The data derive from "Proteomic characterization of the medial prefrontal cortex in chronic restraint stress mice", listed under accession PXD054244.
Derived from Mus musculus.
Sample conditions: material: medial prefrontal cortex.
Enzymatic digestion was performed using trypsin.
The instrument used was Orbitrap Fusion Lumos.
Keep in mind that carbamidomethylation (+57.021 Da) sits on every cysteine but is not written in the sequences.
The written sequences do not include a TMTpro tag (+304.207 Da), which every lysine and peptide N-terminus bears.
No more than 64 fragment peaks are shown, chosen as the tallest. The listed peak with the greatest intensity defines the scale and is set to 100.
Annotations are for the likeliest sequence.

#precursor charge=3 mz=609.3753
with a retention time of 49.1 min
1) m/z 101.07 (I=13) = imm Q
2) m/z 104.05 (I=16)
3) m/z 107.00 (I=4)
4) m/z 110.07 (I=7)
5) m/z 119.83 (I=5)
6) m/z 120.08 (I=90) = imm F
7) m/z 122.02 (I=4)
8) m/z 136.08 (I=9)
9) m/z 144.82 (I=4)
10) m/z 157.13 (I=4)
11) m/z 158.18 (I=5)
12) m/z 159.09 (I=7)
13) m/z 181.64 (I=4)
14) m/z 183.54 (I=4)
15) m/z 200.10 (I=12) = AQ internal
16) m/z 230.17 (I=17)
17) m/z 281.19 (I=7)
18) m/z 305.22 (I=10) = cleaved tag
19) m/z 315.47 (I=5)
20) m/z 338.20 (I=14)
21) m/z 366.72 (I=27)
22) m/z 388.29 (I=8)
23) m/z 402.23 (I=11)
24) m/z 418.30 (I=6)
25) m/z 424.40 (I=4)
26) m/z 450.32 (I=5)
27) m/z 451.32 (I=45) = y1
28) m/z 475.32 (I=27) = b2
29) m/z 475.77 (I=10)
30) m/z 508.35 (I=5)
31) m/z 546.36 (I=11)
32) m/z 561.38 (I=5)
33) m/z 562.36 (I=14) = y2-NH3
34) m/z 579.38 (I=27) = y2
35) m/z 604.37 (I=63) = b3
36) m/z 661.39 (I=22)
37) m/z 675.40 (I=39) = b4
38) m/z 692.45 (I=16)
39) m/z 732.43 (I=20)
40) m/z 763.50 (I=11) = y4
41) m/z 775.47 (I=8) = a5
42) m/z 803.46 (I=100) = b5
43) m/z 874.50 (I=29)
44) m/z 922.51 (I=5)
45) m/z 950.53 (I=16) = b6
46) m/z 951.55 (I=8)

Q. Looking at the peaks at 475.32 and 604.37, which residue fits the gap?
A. Gap: 129.05 | Match: glutamate (E) | Residue mass: 129.04

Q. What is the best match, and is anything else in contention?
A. GIEAQFLALQK [99%]